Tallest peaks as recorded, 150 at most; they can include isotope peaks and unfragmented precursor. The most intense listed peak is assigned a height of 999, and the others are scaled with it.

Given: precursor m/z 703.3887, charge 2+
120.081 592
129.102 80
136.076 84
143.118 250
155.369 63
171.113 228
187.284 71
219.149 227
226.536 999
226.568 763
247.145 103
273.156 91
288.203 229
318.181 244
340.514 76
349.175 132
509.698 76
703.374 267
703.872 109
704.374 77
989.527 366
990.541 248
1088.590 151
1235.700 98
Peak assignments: y(3) at 349.175; y(10) at 989.527; y(11) at 1088.590; b(2) at 171.113; b(3) at 318.181; y(1)-H2O at 129.102; a(2) at 143.118; Imm-F at 120.081
Peptide matches: {"AVFVGANSLVVSDK": "90%"}
Mods: none
Formula: C63H104N16O20
Monoisotopic mass: 1404.7613 Da
Error: +1.1 ppm
Explained intensity: 36%
Backbone bonds with an ion: 4 of 13
Precursor neutral mass: 1404.763 Da
Order not fixed by the main ion series: A1-V2, G5-V11, S12-K14

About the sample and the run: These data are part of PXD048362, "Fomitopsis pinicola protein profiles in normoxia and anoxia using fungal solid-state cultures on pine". Sample: Fomitopsis pinicola. The protease here was trypsin. Acquisition was done on Orbitrap Exploris 480.